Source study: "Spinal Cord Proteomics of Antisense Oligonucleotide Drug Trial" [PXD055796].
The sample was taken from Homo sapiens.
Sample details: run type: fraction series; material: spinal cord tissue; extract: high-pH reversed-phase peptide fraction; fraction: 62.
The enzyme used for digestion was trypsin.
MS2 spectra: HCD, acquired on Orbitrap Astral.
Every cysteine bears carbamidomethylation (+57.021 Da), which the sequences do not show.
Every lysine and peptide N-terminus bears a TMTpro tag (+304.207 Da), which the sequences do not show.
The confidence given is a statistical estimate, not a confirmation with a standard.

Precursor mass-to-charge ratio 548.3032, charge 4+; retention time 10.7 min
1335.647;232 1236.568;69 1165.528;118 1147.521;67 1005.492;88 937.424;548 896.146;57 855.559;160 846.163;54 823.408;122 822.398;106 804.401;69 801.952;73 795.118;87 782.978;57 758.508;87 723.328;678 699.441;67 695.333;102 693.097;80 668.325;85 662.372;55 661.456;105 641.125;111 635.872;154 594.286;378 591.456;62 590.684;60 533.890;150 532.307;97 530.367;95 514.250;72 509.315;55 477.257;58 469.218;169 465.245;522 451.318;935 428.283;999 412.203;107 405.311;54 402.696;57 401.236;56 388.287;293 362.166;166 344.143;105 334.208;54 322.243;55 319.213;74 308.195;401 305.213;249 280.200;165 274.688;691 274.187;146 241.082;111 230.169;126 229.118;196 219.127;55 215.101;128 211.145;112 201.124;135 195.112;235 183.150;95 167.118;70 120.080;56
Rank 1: CEEVDIDAVPPLPK 0.99
Modified residues: only the fixed ones; Formula: C85[13C]14H162N18[15N]4O30S; Monoisotopic mass: 2189.1899 Da; Backbone bonds with an ion: 12 of 13; From protein: Mimecan (OGN, P20774); Organism: Homo sapiens; Termini: one end was not made by the enzyme; Order taken from the database: I6-D7
What each peak is:
451.318 y1 +K
274.688 y2^2+ +P
661.456 y3 +L
758.508 y4 +P
855.559 y5 +P
428.283 y5^2+
465.245 b1 +C
594.286 b2 +E
723.328 b3 +E
822.398 b4 +V
937.424 b5 +D
1165.528 b7 +ID
1236.568 b8 +A
1335.647 b9 +V
1147.521 b7-H2O
695.333 a3
167.118 int PP-CO
183.150 int PL-CO
195.112 int PP
201.124 int EV-CO
211.145 int PL
215.101 int VD
229.118 int EV
308.195 int PPL
344.143 int EVD
305.213 intact tag